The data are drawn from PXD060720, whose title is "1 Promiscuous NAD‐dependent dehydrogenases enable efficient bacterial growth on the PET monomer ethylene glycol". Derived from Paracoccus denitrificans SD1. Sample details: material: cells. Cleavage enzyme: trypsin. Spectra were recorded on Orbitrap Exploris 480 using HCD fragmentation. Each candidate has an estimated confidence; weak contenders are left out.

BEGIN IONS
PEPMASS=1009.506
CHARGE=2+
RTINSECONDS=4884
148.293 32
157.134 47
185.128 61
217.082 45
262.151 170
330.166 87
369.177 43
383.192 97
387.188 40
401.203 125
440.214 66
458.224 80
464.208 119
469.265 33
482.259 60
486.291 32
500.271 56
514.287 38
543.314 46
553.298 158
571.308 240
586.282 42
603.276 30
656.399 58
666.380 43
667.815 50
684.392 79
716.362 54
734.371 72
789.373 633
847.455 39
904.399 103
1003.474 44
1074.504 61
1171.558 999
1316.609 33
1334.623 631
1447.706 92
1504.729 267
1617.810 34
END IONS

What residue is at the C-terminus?
Arginine, R.

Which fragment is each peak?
{"y2 +SR": 262.151, "y4 +SN[+0.9840]": 464.208, "y7 +PLD": 789.373, "y8 +D": 904.399, "y9 +V": 1003.474, "y10 +A": 1074.504, "y11 +P": 1171.558, "y11(2+)": 586.282, "y12 +Y": 1334.623, "y12(2+)": 667.815, "y13 +I": 1447.706, "y14 +G": 1504.729, "y15 +L": 1617.810, "b2 +AI": 185.128, "b4 +SE": 401.203, "b5 +L": 514.287, "b6 +G": 571.308, "b7 +I": 684.392, "b8 +Y": 847.455, "y12-H2O": 1316.609, "b4-H2O": 383.192, "b6-H2O": 553.298, "b7-H2O": 666.380, "a2": 157.134, "a5": 486.291, "a6": 543.314, "a7": 656.399, "int. SE": 217.082, "int. ISE": 330.166, "int. SELG": 387.188}

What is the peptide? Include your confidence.
* AISELGIYPAVDPLDSN[+0.9840]SR 98%